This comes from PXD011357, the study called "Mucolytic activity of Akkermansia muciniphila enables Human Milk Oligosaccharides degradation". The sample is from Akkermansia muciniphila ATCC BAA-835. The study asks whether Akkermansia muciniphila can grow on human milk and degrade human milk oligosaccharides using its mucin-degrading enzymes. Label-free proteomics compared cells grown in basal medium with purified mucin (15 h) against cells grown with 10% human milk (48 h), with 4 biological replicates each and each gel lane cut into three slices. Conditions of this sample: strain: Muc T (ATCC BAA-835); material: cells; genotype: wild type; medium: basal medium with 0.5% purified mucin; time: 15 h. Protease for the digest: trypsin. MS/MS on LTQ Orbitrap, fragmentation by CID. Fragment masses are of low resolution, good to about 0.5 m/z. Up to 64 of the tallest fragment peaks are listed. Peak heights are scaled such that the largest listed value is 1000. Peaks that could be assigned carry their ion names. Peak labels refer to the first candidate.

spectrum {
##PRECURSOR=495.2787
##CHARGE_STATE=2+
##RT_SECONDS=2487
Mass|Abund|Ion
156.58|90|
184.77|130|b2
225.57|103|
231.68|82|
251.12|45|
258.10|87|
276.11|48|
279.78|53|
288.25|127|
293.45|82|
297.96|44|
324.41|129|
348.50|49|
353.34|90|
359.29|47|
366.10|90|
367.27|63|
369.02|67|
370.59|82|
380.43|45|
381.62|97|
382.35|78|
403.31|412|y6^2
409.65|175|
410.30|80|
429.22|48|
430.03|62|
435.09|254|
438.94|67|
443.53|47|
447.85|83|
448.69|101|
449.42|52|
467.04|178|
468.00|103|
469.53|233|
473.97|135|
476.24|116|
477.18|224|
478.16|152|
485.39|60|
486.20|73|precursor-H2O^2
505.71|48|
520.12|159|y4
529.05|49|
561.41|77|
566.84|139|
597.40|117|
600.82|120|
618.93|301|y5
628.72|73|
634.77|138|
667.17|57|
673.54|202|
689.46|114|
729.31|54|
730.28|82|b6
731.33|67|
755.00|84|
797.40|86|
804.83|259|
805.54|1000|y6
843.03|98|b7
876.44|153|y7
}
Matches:
1. LAWVMELK, probability 99%
Modifications: none
Chemical formula: C47H76N10O11S
Theoretical neutral mass: 988.5416 Da
Mass error: +1.3 ppm
Share of listed intensity explained: 31%
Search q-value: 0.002
From protein: Glutamate dehydrogenase (Amuc_2051, B2UP90)
Protein positions: 278-285